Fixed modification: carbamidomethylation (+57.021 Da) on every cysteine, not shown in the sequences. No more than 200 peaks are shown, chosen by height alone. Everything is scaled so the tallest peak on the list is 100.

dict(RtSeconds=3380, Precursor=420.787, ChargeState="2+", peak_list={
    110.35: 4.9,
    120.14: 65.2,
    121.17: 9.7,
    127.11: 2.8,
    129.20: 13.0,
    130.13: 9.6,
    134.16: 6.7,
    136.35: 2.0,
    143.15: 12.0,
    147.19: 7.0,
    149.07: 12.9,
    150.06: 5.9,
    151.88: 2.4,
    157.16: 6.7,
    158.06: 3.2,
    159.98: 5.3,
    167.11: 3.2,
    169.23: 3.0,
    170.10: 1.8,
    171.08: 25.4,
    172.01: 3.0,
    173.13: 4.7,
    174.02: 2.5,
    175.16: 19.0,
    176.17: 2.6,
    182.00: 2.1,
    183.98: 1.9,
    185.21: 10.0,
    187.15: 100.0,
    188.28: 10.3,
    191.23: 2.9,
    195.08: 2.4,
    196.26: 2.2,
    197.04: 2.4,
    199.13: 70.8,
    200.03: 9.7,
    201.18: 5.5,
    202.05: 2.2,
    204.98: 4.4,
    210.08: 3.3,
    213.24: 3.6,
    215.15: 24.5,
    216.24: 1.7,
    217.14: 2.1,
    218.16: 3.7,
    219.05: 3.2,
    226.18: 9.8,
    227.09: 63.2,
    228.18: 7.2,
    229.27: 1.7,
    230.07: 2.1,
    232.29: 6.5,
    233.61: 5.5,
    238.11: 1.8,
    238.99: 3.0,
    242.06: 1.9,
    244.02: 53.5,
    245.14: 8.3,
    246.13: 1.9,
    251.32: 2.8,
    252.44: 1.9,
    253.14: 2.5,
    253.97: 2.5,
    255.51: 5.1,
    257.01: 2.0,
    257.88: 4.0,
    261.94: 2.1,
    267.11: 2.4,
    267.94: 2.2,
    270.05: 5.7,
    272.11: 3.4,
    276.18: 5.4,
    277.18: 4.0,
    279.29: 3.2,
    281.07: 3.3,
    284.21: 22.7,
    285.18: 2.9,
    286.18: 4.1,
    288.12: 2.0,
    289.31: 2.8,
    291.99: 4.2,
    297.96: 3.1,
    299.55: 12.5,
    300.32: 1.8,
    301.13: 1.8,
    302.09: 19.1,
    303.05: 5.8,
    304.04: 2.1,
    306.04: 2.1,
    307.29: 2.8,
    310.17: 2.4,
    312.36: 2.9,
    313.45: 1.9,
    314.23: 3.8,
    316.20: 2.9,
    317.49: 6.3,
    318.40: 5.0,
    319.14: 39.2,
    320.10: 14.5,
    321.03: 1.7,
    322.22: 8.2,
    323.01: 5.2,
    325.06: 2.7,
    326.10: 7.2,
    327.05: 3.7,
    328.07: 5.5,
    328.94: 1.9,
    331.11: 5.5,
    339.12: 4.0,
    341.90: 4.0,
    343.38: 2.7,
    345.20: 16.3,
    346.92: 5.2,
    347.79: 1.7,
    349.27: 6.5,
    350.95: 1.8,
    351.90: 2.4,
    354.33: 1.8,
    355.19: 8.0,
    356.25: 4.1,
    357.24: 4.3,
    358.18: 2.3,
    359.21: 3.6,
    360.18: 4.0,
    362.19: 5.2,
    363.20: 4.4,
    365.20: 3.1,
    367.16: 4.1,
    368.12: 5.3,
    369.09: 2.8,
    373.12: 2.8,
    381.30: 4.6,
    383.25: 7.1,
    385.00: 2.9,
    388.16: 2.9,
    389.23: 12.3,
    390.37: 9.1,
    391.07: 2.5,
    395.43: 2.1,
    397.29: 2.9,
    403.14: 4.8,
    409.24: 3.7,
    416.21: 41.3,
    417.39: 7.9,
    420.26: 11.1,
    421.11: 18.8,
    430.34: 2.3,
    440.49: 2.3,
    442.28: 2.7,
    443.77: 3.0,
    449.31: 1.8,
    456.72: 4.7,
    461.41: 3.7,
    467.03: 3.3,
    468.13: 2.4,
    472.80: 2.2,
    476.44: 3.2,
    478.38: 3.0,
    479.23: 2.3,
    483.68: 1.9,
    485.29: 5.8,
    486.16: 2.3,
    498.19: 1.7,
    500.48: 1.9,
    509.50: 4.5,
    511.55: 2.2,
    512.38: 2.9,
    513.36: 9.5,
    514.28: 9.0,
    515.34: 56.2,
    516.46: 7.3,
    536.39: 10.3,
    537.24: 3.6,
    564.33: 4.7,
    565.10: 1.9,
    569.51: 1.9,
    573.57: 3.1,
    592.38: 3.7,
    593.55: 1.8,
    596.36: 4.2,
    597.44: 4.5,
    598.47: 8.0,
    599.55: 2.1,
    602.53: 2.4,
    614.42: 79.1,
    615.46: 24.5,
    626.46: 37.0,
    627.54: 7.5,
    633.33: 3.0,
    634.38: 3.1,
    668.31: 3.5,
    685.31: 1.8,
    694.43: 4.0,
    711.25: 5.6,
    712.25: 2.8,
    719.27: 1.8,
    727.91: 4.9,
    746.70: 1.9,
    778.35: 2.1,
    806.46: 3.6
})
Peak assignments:
175.16 y(1) +R
345.20 y(3) +IG
416.21 y(4) +A
515.34 y(5) +V
614.42 y(6) +V
227.09 b(2) +LL
215.15 y(2)-NH3
199.13 a(2)
417.39 y(4) 13C
516.46 y(5) 13C
615.46 y(6) 13C
Sequences that fit:
1) LLVVAIGR (prob. 0.99)
Theoretical neutral mass: 839.5593 Da

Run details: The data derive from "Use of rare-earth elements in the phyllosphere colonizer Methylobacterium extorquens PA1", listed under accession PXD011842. This one is from Methylorubrum extorquens PA1. The sample: strain: PA1; material: bacterial cells. Enzymatic digestion was performed using trypsin. Mass spectrometer: Orbitrap Fusion. Fragmentation method: HCD. Fragments were measured at unit resolution, so match them within 0.5 m/z.